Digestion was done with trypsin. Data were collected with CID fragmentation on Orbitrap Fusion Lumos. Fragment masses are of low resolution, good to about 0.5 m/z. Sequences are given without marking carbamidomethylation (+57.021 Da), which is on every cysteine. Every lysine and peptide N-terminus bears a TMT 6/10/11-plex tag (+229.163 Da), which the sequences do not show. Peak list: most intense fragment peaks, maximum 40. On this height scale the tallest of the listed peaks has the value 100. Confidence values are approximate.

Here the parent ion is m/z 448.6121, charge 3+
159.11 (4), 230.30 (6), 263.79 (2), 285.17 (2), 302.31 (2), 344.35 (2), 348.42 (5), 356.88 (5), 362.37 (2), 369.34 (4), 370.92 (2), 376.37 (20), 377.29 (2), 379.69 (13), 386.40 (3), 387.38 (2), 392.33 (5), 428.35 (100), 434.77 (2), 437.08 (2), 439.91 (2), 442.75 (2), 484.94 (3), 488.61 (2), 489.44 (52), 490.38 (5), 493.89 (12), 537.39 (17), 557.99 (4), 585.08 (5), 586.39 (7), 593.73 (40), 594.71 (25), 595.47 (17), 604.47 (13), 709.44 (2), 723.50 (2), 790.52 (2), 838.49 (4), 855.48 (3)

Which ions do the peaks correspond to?
376.37 y1; 489.44 y2; 604.47 y3; 790.52 y4; 386.40 b1; 370.92 b4^2; 855.48 b5; 428.35 b5^2; 484.94 b6^2; 586.39 y3-H2O; 537.39 b3-NH3; 838.49 b5-NH3; 442.75 precursor-H2O^3; 159.11 imm W; 377.29 y1 isotope; 490.38 y2 isotope

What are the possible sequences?
  RPAWDLK (0.99)

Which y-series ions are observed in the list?
y1, y2, y3 and y4.

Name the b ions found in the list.
b1, b4, b5 and b6.